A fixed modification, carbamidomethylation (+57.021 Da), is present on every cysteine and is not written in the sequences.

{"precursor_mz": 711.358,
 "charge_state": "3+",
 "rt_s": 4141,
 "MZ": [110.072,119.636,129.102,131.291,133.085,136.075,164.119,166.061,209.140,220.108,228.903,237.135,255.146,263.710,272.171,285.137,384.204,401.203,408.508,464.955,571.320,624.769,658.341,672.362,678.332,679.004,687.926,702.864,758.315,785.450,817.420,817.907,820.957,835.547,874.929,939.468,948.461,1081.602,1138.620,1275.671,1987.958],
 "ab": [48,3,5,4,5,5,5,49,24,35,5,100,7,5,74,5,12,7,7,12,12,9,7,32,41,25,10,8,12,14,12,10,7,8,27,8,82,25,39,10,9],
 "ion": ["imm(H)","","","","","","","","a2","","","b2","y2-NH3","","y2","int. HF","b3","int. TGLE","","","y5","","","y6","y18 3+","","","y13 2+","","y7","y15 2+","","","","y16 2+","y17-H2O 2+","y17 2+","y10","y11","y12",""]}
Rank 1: VHFDTQEHGPQAITGLEPR
Assignment confidence: 99%
Modified residues: none
Elemental formula: C93H142N28O30
Matched intensity: 71%
Bond coverage: 12 of 18
Protein match: Stabilizer of axonemal microtubules 4 (SAXO4, Q7Z5V6)
Position in protein: 131-149
Protein's organism: Homo sapiens

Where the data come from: Sample origin: Homo sapiens. Proteins were subjected to digestion with trypsin. For these spectra the fragmentation method was HCD.